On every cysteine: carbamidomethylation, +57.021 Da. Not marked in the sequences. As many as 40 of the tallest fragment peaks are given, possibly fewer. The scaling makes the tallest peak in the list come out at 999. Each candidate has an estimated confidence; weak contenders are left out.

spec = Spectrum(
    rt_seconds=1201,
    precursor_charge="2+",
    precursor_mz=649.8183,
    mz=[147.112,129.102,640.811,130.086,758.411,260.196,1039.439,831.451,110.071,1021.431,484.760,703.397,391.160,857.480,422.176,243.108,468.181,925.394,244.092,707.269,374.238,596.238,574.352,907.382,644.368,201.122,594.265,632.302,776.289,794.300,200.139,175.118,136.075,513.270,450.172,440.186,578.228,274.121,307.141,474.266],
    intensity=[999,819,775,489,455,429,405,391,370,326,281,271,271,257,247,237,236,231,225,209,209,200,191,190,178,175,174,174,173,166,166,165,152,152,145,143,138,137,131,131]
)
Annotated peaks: 147.112 [y_1] | 129.102 [y_1-H2O] | 640.811 [parent-H2O 2+] | 130.086 [y_1-NH3] | 260.196 [y_2] | 1039.439 [b_10] | 831.451 [y_7] | 110.071 [immonium H] | 1021.431 [b_10-H2O] | 484.760 [y_8 2+] | 703.397 [y_6] | 468.181 [b_5] | 925.394 [b_9] | 707.269 [b_7-H2O] | 374.238 [y_3] | 596.238 [b_6] | 574.352 [y_5] | 907.382 [b_9-H2O] | 201.122 [internal-SL] | 794.300 [b_8-H2O] | 513.270 [y_9 2+] | 450.172 [b_5-H2O] | 440.186 [a_5] | 578.228 [b_6-H2O]
Peptide: EGSGHQESLNIK - 99%
Elemental formula: C53H87N17O21
Calculated mass: 1297.6262 Da
Intensity explained: 71%
Bond coverage: 8 of 11
Cleavage: one end was not made by the enzyme
Order not fixed by the main ion series: E1-S3, S8-L9

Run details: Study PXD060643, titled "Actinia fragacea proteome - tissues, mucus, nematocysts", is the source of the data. In terms of species, the sample is from Actinia fragacea. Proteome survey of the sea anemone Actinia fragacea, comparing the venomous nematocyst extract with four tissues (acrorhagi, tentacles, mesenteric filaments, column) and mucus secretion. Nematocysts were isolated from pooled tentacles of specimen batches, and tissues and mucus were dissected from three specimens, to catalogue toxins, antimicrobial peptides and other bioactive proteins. Sample conditions: extract: SDT buffer protein extract, trypsin digest. The enzyme used for digestion was trypsin. Instrument used: Q Exactive HF.